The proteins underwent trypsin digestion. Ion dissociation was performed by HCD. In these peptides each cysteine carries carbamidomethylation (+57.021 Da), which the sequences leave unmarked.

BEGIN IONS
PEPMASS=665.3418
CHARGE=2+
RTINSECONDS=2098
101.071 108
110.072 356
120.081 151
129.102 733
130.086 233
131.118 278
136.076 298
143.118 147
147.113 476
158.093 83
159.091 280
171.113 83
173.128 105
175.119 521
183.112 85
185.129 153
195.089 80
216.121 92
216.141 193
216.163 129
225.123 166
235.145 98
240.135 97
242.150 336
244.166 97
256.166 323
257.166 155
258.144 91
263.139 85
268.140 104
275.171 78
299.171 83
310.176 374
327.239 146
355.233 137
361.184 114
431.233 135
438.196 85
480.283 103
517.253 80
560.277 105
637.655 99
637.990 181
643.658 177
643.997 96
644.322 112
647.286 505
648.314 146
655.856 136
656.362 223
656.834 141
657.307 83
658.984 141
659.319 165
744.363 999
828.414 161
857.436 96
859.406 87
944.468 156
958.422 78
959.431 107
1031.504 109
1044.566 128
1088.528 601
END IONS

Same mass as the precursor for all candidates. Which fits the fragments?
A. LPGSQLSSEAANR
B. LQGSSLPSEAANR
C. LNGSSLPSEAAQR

Option B. Count the b and y ions that match: 3 for A, 10 for B and 1 for C.

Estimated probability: 99%
Fragment ions:
| m/z | ion |
|---|---|
| 101.07 | immonium Q |
| 158.09 | y1-NH3 |
| 175.12 | y1 |
| 225.12 | b2-NH3 |
| 242.15 | b2 |
| 299.17 | b3 |
| 431.23 | y4 |
| 560.28 | y5 |
| 656.83 | p-NH3 2+ |
| 744.36 | y7 |
| 857.44 | y8 |
| 944.47 | y9 |
| 1031.50 | y10 |
| 1088.53 | y11 |